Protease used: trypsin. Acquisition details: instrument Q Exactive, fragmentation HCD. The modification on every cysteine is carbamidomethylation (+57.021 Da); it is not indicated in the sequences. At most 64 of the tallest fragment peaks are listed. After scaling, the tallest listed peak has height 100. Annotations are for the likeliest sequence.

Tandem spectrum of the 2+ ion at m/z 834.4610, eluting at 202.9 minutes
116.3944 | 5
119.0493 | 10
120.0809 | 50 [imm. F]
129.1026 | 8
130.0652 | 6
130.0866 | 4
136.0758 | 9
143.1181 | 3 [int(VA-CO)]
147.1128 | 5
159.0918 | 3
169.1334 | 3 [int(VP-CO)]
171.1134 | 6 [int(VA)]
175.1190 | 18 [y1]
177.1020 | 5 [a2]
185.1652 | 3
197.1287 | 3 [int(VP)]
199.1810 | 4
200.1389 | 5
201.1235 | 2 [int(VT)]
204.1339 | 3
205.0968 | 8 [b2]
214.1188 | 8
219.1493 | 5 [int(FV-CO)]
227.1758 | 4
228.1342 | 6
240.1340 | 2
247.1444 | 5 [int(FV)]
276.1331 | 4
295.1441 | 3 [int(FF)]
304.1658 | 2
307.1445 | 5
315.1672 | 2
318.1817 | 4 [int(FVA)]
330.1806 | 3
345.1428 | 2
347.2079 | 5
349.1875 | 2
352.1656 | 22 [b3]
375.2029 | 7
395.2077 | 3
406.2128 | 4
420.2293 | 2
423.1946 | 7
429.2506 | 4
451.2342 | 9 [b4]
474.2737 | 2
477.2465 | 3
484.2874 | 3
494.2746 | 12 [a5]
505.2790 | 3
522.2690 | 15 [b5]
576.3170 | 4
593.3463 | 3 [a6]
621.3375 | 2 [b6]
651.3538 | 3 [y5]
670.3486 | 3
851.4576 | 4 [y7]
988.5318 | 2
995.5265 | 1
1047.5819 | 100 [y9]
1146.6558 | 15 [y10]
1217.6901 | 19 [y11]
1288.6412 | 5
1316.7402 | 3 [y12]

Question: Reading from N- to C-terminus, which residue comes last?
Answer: R = arginine.

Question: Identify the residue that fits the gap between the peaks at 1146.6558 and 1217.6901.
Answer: Gap 71.0343: alanine (A), residue mass 71.0371.

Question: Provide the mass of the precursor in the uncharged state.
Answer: 1666.907 Da, where the mass equals 2 times (m/z − 1.00728).

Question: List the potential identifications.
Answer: GFFVAVPVTVTFLDR (confident)

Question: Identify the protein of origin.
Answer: Dedicator of cytokinesis protein 4 (DOCK4, A0A674HMS8), residues 2011 to 2025.

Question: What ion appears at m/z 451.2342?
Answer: Ion: b4. m/z: 451.2342. Corresponds to the first 4 residues (GFFV), charge 1+.